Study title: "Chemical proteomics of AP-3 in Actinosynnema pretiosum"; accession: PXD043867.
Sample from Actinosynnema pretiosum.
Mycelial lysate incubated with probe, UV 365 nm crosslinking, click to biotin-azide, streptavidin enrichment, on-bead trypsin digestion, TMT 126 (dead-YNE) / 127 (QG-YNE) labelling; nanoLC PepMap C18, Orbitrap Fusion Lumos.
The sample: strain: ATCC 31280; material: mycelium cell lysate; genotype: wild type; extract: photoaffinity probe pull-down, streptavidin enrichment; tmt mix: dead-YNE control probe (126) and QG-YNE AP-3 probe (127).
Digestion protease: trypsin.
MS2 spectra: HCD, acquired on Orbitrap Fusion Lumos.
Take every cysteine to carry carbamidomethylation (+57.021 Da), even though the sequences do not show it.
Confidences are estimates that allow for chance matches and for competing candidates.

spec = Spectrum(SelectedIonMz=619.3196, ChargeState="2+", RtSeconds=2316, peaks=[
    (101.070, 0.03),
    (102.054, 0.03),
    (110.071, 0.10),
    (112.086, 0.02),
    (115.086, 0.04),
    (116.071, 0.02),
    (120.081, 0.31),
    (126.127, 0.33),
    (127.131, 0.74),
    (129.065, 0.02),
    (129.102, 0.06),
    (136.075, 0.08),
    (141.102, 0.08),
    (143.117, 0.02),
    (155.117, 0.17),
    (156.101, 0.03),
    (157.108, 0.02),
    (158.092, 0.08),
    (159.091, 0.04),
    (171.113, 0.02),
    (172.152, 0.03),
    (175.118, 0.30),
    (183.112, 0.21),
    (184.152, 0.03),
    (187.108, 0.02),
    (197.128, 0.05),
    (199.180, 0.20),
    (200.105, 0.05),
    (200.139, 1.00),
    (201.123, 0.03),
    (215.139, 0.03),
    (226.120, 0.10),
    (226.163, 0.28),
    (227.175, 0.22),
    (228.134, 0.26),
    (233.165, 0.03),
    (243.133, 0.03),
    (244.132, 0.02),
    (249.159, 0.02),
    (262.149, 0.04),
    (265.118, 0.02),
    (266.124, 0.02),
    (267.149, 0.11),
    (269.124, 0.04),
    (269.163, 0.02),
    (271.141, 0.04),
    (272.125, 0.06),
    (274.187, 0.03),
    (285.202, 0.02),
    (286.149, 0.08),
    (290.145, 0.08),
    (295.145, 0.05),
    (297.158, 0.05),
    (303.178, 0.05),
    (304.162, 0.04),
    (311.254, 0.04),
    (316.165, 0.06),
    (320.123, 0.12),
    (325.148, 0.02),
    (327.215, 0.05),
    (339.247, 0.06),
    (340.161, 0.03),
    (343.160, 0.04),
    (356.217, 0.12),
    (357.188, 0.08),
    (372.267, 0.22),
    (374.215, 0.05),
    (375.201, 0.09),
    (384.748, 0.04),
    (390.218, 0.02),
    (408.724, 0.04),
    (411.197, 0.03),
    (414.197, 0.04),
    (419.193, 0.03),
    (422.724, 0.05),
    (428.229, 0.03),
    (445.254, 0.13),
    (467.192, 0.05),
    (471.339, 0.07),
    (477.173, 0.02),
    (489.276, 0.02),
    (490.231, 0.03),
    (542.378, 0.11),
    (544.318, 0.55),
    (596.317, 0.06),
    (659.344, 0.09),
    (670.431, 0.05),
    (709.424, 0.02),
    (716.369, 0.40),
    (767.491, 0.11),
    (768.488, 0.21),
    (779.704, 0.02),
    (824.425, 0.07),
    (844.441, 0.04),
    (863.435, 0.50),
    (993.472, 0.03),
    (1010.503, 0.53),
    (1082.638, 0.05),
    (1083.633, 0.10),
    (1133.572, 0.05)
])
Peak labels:
175.118  y1
303.178  y2
374.215  y3
445.254  y4
544.318  y5
659.344  y6
716.369  y7
863.435  y8
1010.503  y9
228.134  b2
375.201  b3
157.108  y1-H2O
158.092  y1-NH3
286.149  y2-NH3
428.229  y4-NH3
993.472  y9-NH3
357.188  b3-H2O
200.139  a2
143.117  internal VA-CO
171.113  internal VA
200.105  internal AQ
267.149  internal FF-CO
271.141  internal AAQ
272.125  internal GDV
295.145  internal FF
320.123  internal FGD
343.160  internal GDVA
419.193  internal FGDV
467.192  internal FFGD
101.070  immonium Q
112.086  immonium R-NH3
120.081  immonium F
Match: NIFFGDVAAQR [0.99]
Molecular formula: C56H84N16O16
Share of listed intensity explained: 50%
Bond coverage: 9 of 10
Protein match: Aldehyde dehydrogenase family protein (KCV87_15035, A0AA45R6Y7)
Protein positions: 270-280
Specificity: one end was not made by the enzyme